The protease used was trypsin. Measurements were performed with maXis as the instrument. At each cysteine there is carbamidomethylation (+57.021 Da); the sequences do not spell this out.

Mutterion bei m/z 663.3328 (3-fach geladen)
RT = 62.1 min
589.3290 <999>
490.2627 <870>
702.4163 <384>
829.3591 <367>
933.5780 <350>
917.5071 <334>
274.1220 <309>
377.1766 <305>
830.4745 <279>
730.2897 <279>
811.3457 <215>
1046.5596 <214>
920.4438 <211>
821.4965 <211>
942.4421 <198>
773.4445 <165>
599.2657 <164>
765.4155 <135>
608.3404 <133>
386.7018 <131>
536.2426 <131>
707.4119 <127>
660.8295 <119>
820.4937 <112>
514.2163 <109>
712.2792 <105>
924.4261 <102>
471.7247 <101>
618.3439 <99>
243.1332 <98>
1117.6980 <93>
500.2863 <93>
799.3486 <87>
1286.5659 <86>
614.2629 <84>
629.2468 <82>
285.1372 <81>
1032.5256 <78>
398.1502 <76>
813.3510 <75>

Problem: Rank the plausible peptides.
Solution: DPETGETVLESGALVLSDR (99%)

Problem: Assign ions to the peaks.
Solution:
int. LE: 243.1332
y3: 377.1766
y4: 490.2627
int. PETGE: 514.2163
y5: 589.3290
b6: 629.2468
y6: 702.4163
b7-H2O: 712.2792
b7: 730.2897
b8-H2O: 811.3457
b8: 829.3591
y8: 830.4745
y9: 917.5071
b9-H2O: 924.4261
b9: 942.4421
b13: 1286.5659

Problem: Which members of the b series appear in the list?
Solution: b6, b7, b8, b9 and b13.